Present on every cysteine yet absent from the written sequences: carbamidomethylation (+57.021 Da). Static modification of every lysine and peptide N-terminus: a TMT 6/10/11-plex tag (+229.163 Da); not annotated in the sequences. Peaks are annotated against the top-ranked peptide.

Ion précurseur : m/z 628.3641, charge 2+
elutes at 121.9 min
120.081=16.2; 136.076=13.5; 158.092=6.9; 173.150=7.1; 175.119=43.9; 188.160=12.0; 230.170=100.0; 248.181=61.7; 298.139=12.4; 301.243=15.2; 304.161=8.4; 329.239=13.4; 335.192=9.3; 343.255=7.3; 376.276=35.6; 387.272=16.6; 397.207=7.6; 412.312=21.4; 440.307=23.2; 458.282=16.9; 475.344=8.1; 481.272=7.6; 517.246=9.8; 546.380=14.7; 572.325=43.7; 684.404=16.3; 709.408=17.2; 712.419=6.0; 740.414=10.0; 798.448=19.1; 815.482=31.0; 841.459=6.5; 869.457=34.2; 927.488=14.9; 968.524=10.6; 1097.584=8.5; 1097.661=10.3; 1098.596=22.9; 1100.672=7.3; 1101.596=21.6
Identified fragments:
mz,ion
175.119,y1
387.272,y3
684.404,y6
798.448,y7
927.488,y8
329.239,b1
458.282,b2
572.325,b3
740.414,b5
869.457,b6
968.524,b7
158.092,y1-NH3
301.243,a1
712.419,a5
841.459,a6
298.139,int PAE
397.207,int PAEV
230.170,tag ion
Putative peptide: VENPAEVIR [99%]
Modified residues: only the fixed ones
Theoretical neutral mass: 1254.7135 Da
Precursor error: +0.1 ppm
Intensity explained: 51%
Backbone bonds with an ion: 7 of 8
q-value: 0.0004
Source protein: DNA repair protein XRCC4 (XRCC4, Q13426)
Position in protein: 116-124
Protein's organism: Homo sapiens
Measured neutral mass: 1254.714 Da
Stretches of unproven order: P4-A5

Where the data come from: Organism of origin: Homo sapiens. Sample details: material: lung tissue; clinical group: never-smoker lung adenocarcinoma without EGFR or ALK alteration; extract: tryptic peptides, high-pH reversed-phase fraction, global proteome; fraction: 24. Protease used: trypsin. Precursors were fragmented using HCD; instrument: Q Exactive.